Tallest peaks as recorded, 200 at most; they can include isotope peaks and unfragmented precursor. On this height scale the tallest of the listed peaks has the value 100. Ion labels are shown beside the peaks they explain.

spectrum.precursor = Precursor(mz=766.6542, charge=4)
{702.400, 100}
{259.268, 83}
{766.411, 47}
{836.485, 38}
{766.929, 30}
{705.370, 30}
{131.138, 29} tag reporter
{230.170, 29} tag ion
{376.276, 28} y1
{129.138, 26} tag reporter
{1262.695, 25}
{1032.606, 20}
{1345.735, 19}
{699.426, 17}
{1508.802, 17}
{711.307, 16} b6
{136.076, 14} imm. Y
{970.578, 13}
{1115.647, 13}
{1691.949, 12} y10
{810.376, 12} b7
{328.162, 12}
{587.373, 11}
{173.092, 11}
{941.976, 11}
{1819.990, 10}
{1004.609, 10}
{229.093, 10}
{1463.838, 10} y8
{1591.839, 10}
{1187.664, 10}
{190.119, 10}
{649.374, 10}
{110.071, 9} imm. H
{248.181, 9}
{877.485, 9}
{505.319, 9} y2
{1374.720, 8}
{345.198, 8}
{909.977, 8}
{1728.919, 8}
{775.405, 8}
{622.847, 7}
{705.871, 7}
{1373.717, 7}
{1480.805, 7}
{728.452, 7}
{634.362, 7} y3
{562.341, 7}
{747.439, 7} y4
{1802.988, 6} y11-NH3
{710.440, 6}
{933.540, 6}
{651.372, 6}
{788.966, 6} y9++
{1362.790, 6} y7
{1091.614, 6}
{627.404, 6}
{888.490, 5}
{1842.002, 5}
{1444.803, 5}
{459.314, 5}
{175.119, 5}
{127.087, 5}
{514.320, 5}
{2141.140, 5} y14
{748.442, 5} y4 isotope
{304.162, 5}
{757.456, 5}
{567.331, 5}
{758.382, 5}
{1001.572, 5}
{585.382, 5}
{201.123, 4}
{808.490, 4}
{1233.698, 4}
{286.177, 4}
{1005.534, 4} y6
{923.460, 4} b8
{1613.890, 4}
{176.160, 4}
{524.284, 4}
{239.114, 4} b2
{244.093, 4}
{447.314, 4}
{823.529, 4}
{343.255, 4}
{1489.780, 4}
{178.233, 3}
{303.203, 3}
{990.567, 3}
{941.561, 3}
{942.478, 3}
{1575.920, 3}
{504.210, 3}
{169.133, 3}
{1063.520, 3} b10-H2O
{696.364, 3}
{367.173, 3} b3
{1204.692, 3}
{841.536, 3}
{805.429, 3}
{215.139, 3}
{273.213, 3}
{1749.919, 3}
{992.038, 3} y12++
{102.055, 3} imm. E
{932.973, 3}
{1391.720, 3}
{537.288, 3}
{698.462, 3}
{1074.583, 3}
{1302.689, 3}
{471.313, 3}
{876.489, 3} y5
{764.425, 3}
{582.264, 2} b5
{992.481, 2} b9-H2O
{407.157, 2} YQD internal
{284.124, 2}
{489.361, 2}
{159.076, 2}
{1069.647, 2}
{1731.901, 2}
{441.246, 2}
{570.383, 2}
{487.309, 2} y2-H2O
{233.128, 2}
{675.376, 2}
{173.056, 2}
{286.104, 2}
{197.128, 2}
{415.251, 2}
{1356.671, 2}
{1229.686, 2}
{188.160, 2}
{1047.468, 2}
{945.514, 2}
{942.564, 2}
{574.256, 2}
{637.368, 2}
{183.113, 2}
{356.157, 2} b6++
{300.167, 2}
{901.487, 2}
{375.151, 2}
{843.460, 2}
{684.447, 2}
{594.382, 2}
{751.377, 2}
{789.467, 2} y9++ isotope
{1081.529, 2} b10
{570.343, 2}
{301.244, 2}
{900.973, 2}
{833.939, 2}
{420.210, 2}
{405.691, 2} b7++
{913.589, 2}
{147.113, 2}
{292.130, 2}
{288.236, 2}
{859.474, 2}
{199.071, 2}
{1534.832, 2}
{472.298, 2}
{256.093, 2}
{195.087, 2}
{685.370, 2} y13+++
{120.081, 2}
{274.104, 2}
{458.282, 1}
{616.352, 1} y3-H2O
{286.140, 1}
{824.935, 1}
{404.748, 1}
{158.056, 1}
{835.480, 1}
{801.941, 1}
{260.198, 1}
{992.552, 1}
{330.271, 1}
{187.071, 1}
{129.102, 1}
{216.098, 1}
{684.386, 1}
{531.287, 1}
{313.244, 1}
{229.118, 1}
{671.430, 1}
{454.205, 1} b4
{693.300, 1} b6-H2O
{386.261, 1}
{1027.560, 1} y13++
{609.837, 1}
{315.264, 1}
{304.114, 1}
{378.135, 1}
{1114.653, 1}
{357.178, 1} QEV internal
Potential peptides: {"THQSQEVISAYQDLTK(+229.16)EELEEK(+229.16)": "high"}
Mods: a TMT 6/10/11-plex tag on K16 and a TMT 6/10/11-plex tag on K22
Molecular formula: C127[13C]8H217N31[15N]2O47
Monoisotopic mass: 3062.5814 Da
Precursor error: +2.1 ppm
Intensity explained: 22%
Bonds covered: 19 of 21
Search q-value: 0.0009
From protein: Lysine--tRNA ligase (lysS, P37477)
Position in protein: 40-61
Protein's organism: Bacillus subtilis
Observed mass: 3062.588 Da

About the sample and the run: Sample species: Bacillus subtilis PY79. Conditions of this sample: strain: PY79; material: mature spores; extract: high pH reversed-phase peptide fraction; fraction: 2. Cleaved with trypsin. Recorded on Orbitrap Fusion.